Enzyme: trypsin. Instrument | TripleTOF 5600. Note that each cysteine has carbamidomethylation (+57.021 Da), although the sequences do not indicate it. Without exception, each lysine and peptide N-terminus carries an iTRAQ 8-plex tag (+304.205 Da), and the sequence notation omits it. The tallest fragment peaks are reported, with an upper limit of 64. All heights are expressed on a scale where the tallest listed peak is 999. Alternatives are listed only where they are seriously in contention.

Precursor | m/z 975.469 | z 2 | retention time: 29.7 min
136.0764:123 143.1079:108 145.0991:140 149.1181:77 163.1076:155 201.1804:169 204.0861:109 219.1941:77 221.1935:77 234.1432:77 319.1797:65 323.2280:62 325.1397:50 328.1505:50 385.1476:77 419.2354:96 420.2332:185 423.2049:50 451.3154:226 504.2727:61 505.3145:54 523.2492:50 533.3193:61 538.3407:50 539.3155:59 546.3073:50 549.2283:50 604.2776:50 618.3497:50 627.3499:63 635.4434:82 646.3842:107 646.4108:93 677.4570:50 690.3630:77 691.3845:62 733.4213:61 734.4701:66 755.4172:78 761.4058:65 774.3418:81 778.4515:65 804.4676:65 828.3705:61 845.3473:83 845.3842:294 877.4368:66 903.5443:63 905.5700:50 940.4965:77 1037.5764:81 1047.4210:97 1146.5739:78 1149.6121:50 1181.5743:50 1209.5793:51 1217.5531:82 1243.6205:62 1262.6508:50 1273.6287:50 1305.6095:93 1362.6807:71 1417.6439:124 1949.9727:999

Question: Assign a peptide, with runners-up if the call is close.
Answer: DILSAVSN(deam)AYEYSGR
ID confidence: high, 98%

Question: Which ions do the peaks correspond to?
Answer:
m/z 1949.9727: parent
m/z 845.3842: y7
m/z 420.2332: b1
m/z 1417.6439: y13
m/z 136.0764: Y immonium
m/z 1047.4210: y9
m/z 646.4108: b3
m/z 1217.5531: y11
m/z 774.3418: y6
m/z 319.1797: y3
m/z 804.4676: b5
m/z 903.5443: b6
m/z 533.3193: b2
m/z 733.4213: b4
m/z 828.3705: y7-NH3
m/z 505.3145: a2
m/z 423.2049: y7^2+

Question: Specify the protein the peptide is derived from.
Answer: UDENN domain-containing protein (Ahy_B03g065924, A0A445A2X0), residues 600 to 614 (shared; other genes: 1).

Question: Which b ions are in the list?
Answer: b1, b2, b3, b4, b5 and b6.

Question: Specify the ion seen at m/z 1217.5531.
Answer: m/z 1217.5531 is labelled y11, which refers to the last 11 residues (AVSNAYEYSGR), charge 1+.